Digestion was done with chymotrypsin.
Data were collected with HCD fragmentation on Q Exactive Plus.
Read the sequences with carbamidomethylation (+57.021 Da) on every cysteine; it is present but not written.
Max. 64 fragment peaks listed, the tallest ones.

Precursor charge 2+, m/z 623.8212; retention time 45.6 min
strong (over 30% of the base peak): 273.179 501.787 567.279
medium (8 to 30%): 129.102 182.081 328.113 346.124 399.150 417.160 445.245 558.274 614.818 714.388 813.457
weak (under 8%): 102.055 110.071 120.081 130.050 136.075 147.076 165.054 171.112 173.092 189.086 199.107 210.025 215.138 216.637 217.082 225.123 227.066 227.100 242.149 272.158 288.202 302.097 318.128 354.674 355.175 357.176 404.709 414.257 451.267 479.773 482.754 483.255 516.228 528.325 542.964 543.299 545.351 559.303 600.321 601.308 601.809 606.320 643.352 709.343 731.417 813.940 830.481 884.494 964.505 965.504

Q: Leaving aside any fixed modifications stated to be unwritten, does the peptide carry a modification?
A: Yes. To be listed: acetylation on the N-terminus.

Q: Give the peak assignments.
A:
288.202 → y2
545.351 → y4
731.417 → y6
830.481 → y7
451.267 → y8++
501.787 → y9++
559.303 → y10++
130.050 → b1
346.124 → b3
417.160 → b4
516.228 → b5
558.274 → b10++
528.325 → y4-NH3
643.352 → y5-NH3
714.388 → y6-NH3
813.457 → y7-NH3
884.494 → y8-NH3
227.066 → b2-H2O
328.113 → b3-H2O
399.150 → b4-H2O
102.055 → a1
217.082 → a2
318.128 → a3
614.818 → prec-H2O++
171.112 → int AV
173.092 → int TA
242.149 → int AVA
272.158 → int TAV
357.176 → int AVAD
414.257 → int TRR

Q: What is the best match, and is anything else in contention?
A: [Acetyl]-SDTAVADTRRL
P(correct): 0.99
Alternative assignments: -

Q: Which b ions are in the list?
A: b1, b3, b4, b5 and b10.

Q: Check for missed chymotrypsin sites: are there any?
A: Zero.